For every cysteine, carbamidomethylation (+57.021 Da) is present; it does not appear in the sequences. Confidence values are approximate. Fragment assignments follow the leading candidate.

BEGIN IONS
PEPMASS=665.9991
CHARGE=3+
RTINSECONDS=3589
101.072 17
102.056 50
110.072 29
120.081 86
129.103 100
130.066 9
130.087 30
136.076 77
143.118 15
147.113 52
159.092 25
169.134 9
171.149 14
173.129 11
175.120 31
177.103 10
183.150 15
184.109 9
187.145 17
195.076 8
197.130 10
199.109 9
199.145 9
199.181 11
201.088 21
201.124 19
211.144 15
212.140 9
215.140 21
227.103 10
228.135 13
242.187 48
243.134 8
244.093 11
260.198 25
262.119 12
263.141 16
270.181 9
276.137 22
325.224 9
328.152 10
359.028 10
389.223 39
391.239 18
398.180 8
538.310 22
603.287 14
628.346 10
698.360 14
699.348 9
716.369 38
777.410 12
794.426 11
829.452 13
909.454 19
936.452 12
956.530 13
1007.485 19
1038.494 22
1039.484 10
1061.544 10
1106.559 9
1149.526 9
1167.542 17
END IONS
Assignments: 147.113 is y(1); 260.198 is y(2); 391.239 is y(3); 538.310 is y(4); 794.426 is y(6); 909.454 is y(7); 1038.494 is y(8); 1167.542 is y(9); 276.137 is b(2); 389.223 is b(3); 716.369 is b(6); 829.452 is b(7); 129.103 is y(1)-H2O; 130.087 is y(1)-NH3; 242.187 is y(2)-H2O; 1149.526 is y(9)-H2O; 212.140 is b(2)-CH4SO; 325.224 is b(3)-CH4SO; 698.360 is b(6)-H2O; 328.152 is internal PET; 101.072 is imm Q; 102.056 is imm E; 120.081 is imm F
First choice: M[+15.9949]KIPETLEEDQQFMLK
Estimated probability: 99%
Modified residues: oxidation on M1
Elemental formula: C87H142N20O29S2
Matched intensity: 53%
Cleavages seen: 11 of 15
Precursor neutral mass: 1994.975 Da
Order taken from the database: M1-K2, P4-T6

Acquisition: This sample is of Homo sapiens origin. Cleaved with trypsin. Fragmentation by HCD.